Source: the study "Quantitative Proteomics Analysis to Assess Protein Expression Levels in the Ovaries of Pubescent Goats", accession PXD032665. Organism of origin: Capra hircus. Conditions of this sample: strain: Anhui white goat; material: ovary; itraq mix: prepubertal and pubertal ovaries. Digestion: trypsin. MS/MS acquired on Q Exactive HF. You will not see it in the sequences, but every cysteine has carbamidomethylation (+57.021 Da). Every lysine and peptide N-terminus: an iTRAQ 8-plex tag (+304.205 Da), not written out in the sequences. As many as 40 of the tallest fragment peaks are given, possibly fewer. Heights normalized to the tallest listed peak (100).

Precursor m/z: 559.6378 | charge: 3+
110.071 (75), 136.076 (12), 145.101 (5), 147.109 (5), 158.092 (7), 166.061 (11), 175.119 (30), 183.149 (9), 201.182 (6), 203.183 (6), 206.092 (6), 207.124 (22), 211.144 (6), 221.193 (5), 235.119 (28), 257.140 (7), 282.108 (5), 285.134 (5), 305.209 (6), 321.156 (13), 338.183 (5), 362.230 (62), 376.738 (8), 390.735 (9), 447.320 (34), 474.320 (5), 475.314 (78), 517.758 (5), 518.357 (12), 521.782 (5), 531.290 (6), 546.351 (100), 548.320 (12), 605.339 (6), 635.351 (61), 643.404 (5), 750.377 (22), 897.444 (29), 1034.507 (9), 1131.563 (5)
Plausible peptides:
1. GLAPHFDSPIYR, probability 0.99
PTMs: only the fixed ones | Molecular formula: C71[13C]7H117N20[15N]O20 | Monoisotopic mass: 1675.8989 Da | Mass error: -4.4 ppm | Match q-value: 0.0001 | Measured neutral mass: 1675.892 Da | Residues the ladder does not order: P9-I10
Peak identities:
ion	m/z
y1 +R	175.119
y2 +Y	338.183
y4 +PI	548.320
y5 +S	635.351
y6 +D	750.377
y7 +F	897.444
y8 +H	1034.507
y8++	517.758
y9 +P	1131.563
b1 +G	362.230
b2 +L	475.314
b3 +A	546.351
b4 +P	643.404
b5++ +H	390.735
b7++ +FD	521.782
y1-NH3	158.092
y2-NH3	321.156
y4-NH3	531.290
a2	447.320
a3	518.357
internal-PI-CO	183.149
internal-PH-CO	207.124
internal-PI	211.144
internal-PH	235.119
internal-HF-CO	257.140
internal-HF	285.134
immonium H	110.071
immonium Y	136.076